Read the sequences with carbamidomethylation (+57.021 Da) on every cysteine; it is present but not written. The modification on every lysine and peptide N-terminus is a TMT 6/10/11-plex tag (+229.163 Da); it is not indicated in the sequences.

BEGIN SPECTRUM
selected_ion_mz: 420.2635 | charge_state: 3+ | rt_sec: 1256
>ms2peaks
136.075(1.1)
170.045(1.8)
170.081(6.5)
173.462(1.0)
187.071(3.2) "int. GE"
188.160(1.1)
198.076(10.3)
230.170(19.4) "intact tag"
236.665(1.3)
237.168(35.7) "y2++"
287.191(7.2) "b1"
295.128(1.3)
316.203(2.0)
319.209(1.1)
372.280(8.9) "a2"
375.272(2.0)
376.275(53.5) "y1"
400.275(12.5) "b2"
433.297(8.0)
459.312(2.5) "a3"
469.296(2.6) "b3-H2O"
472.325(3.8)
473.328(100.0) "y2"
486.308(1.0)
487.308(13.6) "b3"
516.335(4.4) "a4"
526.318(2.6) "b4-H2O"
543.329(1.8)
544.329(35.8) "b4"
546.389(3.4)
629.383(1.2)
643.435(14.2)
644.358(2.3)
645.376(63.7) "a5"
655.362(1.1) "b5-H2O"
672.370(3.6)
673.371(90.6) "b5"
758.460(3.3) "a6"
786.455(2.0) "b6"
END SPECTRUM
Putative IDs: {"GISGEIPK": "firm"}
Monoisotopic mass: 1257.7698 Da
Explained intensity: 87%
Observed mass: 1257.769 Da
Order not shown by the fragments: none

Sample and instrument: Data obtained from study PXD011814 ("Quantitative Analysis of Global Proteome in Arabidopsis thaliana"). Species of origin: Arabidopsis thaliana. Conditions of this sample: material: seedling. Proteins were cut into peptides with trypsin. Acquisition: HCD on Q Exactive.